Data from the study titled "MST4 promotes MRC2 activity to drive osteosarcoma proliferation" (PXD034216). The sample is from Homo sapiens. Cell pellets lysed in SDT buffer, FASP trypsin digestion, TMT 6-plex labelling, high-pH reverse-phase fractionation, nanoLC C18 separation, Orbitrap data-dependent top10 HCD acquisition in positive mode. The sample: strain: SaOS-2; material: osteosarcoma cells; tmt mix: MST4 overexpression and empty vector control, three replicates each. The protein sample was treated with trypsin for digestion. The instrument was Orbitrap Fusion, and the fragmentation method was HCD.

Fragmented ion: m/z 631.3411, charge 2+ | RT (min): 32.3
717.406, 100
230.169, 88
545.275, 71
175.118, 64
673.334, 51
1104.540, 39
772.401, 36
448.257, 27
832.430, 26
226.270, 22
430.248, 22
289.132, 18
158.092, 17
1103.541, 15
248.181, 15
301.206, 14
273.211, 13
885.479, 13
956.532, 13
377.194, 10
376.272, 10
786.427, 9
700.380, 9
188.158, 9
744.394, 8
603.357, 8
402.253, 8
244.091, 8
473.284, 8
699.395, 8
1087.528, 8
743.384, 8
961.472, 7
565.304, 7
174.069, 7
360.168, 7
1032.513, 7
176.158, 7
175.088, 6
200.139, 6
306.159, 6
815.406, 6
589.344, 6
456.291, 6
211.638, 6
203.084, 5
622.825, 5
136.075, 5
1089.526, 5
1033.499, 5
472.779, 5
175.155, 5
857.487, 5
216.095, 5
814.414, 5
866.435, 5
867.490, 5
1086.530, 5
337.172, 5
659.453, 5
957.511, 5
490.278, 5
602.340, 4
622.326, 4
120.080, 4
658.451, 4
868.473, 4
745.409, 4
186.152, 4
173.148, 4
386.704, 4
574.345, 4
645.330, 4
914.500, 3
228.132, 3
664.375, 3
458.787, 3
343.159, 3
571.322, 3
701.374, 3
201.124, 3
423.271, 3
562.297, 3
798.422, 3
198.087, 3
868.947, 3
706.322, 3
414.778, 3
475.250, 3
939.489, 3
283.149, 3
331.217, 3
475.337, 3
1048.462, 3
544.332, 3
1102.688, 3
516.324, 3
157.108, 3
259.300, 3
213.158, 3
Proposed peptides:
1. (+229.16)-AEN(+0.98)QVLAMR - 99%
Modifications: a TMT 6/10/11-plex tag on the N-terminus and deamidation on N3
Molecular formula: C50[13C]4H93N14[15N]O17S
Error: -1.8 ppm
Bond coverage: 8 of 8
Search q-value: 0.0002
Precursor neutral mass: 1260.668 Da
Order not fixed by the main ion series: none
Peak assignments: 157.108 = y1-H2O | 158.092 = y1-NH3 | 175.088 = internal AM-CO | 175.118 = y1 | 200.139 = internal QV-CO | 203.084 = internal AM | 213.158 = internal VL | 216.095 = internal N(+0.98)Q-CO | 228.132 = internal QV | 230.169 = cleaved tag | 244.091 = internal N(+0.98)Q | 273.211 = a1 | 289.132 = y2-NH3 | 301.206 = b1 | 306.159 = y2 | 343.159 = internal N(+0.98)QV | 360.168 = y3-NH3 | 377.194 = y3 | 402.253 = a2 | 430.248 = b2 | 490.278 = y4 | 545.275 = b3 | 589.344 = y5 | 622.825 = parent-NH3++ | 673.334 = b4 | 700.380 = y6-NH3 | 717.406 = y6 | 772.401 = b5 | 815.406 = y7-NH3 | 832.430 = y7 | 857.487 = a6 | 885.479 = b6 | 939.489 = b7-NH3 | 961.472 = y8